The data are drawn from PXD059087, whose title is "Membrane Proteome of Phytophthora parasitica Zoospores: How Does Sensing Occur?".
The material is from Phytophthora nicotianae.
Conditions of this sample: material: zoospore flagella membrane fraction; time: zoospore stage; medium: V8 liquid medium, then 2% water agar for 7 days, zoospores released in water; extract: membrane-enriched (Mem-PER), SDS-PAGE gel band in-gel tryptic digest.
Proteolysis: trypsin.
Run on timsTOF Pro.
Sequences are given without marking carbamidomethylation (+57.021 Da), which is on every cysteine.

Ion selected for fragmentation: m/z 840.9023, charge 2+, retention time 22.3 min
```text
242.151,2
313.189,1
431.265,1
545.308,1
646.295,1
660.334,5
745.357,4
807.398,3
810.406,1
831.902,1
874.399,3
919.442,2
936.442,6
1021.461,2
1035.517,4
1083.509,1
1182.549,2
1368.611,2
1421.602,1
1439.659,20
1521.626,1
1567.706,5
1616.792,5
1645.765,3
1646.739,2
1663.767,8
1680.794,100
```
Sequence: IQAGEM(ox)VEFN(deam)NGNIK
Estimated confidence: 70%
Runners-up: IQAGEM(ox)VEFNN(deam)GNIK [30%]
From protein: ATP synthase subunit alpha (atp1, A0A222AK68)
Observed mass: 1679.790 Da
Peak labels, assuming the first:
```text
242.151,2 <b2>
313.189,1 <b3>
431.265,1 <y4>
545.308,1 <y5>
646.295,1 <b6>
660.334,5 <y6>
745.357,4 <b7>
807.398,3 <y7>
810.406,1 <b8-CH4SO>
831.902,1 <parent-H2O 2+>
874.399,3 <b8>
919.442,2 <unknown>
936.442,6 <y8>
1021.461,2 <b9>
1035.517,4 <y9>
1083.509,1 <unknown>
1182.549,2 <y10>
1368.611,2 <y12>
1421.602,1 <b13>
1439.659,20 <y13>
1521.626,1 <unknown>
1567.706,5 <y14>
1616.792,5 <unknown>
1645.765,3 <unknown>
1646.739,2 <unknown>
1663.767,8 <unknown>
1680.794,100 <parent>
```